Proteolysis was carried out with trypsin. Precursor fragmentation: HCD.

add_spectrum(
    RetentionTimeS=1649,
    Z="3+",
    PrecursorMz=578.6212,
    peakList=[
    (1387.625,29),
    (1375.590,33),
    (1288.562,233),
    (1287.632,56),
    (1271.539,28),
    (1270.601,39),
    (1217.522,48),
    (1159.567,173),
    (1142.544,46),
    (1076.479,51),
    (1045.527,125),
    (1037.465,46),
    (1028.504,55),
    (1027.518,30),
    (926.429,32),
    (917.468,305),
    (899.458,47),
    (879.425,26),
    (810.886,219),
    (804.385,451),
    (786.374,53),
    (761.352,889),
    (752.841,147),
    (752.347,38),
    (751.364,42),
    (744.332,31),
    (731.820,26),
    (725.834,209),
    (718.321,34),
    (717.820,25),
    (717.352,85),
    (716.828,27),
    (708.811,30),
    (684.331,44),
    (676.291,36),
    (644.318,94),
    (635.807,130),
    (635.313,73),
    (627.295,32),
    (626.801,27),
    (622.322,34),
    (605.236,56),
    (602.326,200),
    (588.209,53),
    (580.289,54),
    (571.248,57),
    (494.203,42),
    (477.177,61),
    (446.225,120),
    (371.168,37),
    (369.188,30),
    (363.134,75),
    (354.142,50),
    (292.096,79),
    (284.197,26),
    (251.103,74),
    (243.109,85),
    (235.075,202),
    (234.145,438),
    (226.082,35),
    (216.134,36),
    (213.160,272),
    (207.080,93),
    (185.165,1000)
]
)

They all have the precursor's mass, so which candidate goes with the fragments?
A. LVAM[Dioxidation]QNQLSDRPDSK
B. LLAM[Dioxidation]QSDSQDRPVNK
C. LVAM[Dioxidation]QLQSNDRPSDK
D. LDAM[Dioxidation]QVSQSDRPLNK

The answer is A, LVAM[Dioxidation]QNQLSDRPDSK.

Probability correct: 90%
Peak assignments:
m/z 234.145: y2
m/z 446.225: y4
m/z 602.326: y5
m/z 717.352: y6
m/z 804.385: y7
m/z 917.468: y8
m/z 1045.527: y9
m/z 1159.567: y10
m/z 580.289: y10^2+
m/z 1287.632: y11
m/z 644.318: y11^2+
m/z 725.834: y12^2+
m/z 761.352: y13^2+
m/z 810.886: y14^2+
m/z 213.160: b2
m/z 284.197: b3
m/z 216.134: y2-18
m/z 786.374: y7-18
m/z 899.458: y8-18
m/z 1027.518: y9-18
m/z 1028.504: y9-17
m/z 1142.544: y10-17
m/z 635.313: y11-18^2+
m/z 716.828: y12-18^2+
m/z 752.347: y13-18^2+
m/z 752.841: y13-17^2+
m/z 185.165: a2
m/z 207.080: internal AM[Dioxidation]-28
m/z 235.075: internal AM[Dioxidation]
m/z 243.109: internal QN
m/z 292.096: internal M[Dioxidation]Q
m/z 363.134: internal AM[Dioxidation]Q
m/z 369.188: internal DRP
m/z 371.168: internal QNQ
m/z 477.177: internal AM[Dioxidation]QN